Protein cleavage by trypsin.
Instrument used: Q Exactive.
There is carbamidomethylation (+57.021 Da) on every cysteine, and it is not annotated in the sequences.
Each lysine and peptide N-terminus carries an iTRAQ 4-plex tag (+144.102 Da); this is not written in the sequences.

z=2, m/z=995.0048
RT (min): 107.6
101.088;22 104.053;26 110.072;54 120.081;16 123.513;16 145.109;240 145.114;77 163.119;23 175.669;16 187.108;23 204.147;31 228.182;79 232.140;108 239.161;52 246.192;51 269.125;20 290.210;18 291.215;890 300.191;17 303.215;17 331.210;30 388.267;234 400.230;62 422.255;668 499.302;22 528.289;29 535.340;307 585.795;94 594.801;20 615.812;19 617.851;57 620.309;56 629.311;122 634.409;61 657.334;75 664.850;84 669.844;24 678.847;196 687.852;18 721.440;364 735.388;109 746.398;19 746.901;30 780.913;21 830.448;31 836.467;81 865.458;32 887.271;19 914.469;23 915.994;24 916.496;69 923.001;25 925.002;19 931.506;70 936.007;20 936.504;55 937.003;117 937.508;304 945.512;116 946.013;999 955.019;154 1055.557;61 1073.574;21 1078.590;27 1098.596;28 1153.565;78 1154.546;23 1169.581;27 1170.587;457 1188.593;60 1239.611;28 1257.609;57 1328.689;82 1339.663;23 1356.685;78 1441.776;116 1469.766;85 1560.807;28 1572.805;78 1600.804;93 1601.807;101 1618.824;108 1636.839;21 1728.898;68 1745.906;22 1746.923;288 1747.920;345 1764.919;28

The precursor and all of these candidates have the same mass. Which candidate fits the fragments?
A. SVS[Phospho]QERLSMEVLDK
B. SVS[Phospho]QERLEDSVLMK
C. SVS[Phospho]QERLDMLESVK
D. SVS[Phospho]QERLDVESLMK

Option B: SVS[Phospho]QERLEDSVLMK. Match counts for b and y ions: 6 for A, 11 for B, 6 for C and 8 for D.

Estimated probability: 99%
Labelled peaks: 291.215: y1; 422.255: y2; 535.340: y3; 634.409: y4; 721.440: y5; 836.467: y6; 1078.590: y8; 617.851: y9 2+; 746.398: y11 2+; 232.140: b1; 331.210: b2; 1560.807: y12-H3PO4; 780.913: y12-H3PO4 2+; 830.448: y13-H3PO4 2+; 400.230: b3-H3PO4; 528.289: b4-H3PO4; 657.334: b5-H3PO4; 1055.557: b8-H3PO4; 1170.587: b9-H3PO4; 585.795: b9-H3PO4 2+; 1257.609: b10-H3PO4; 629.311: b10-H3PO4 2+; 1356.685: b11-H3PO4; 678.847: b11-H3PO4 2+; 1469.766: b12-H3PO4; 735.388: b12-H3PO4 2+; 1600.804: b13-H3PO4; 204.147: a1; 303.215: a2; 946.013: parent-H3PO4 2+; 187.108: SV internal; 300.191: SVL internal; 104.053: M immonium; 145.109: tag ion; 746.901: y11 2+ 13C; 1601.807: b13-H3PO4 13C